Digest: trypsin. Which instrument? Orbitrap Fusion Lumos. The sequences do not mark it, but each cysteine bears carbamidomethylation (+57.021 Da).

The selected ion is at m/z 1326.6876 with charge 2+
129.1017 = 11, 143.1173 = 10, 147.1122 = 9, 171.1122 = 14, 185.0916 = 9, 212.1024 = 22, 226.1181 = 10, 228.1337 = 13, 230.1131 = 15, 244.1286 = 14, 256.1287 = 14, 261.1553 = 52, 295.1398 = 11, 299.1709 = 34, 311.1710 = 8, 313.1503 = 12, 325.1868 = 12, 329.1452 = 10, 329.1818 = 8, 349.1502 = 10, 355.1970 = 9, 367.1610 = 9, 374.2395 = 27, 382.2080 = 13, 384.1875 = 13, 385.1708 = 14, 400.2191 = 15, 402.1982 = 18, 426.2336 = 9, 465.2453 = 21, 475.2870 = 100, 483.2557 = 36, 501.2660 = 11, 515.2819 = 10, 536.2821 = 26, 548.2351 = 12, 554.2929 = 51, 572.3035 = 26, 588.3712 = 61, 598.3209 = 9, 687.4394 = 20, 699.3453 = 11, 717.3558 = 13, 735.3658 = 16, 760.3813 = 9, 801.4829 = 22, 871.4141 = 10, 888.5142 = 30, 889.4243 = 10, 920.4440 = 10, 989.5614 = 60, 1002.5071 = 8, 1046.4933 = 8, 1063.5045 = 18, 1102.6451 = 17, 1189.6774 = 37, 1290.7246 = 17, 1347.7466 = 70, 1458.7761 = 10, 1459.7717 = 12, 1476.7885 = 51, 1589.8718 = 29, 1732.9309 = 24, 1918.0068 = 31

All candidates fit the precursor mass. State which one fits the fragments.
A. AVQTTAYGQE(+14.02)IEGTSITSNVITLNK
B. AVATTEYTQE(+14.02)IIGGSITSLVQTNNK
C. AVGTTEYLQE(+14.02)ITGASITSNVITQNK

Answer: A

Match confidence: 90%
Fragment ions: 129.1017 y1-H2O; 143.1173 a2; 147.1122 y1; 171.1122 b2; 212.1024 internal QT-H2O; 228.1337 internal VQ; 230.1131 internal QT; 244.1286 y2-NH3; 261.1553 y2; 299.1709 b3; 311.1710 internal VQT-H2O; 329.1452 internal GQE(+14.02); 329.1818 internal VQT; 349.1502 internal YGQ; 374.2395 y3; 382.2080 b4-H2O; 400.2191 b4; 402.1982 internal QTTA; 475.2870 y4; 483.2557 b5-H2O; 501.2660 b5; 554.2929 b6-H2O; 572.3035 b6; 588.3712 y5; 687.4394 y6; 717.3558 b7-H2O; 735.3658 b7; 801.4829 y7; 888.5142 y8; 920.4440 b9; 989.5614 y9; 1063.5045 b10; 1102.6451 y10; 1189.6774 y11; 1290.7246 y12; 1347.7466 y13; 1458.7761 y14-H2O; 1459.7717 y14-NH3; 1476.7885 y14; 1589.8718 y15; 1732.9309 y16; 1918.0068 y18